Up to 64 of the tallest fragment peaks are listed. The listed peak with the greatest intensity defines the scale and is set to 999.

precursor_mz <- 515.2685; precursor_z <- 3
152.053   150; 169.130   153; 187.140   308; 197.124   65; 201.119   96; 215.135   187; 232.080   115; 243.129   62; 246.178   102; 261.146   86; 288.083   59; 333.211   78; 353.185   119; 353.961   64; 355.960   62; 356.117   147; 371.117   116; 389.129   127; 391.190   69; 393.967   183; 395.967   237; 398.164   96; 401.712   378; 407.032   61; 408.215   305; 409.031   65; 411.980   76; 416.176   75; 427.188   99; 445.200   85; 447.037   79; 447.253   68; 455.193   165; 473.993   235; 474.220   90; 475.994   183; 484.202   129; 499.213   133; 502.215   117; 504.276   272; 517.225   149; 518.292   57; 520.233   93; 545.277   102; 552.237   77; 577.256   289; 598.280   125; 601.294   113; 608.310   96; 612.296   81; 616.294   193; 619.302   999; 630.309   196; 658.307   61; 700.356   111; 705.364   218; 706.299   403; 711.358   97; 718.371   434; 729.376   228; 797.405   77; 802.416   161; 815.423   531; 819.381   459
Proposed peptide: VKN(deam)GDTLPVDGGGSVK
Assignment confidence: 70%
Other possibilities: another sequence or form 30%
Neutral mass: 1542.784 Da
Peak assignments: y2 246.18, internal N(deam)GD 288.08, y3 333.21, internal N(deam)GDT 389.13, y9(2+) 408.22, internal KN(deam)GD 416.18, y5 447.25, y6 504.28, b6-H2O 598.28, y7-H2O 601.29, b6 616.29, y7 619.30, y8-H2O 700.36, b7-H2O 711.36, y8 718.37, b7 729.38, y9 815.42

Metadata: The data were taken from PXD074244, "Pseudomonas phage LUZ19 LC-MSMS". Sample origin: Pseudomonas phage LUZ19. SDT buffer lysis (SDS, DTT, 95°C), FASP trypsin digestion; nanoLC on Acclaim PepMap C18 (100 min gradient) with Impact II QTOF, CaptiveSpray nanoBooster, data-dependent CID MS/MS. Digested with trypsin. Acquired on impact II.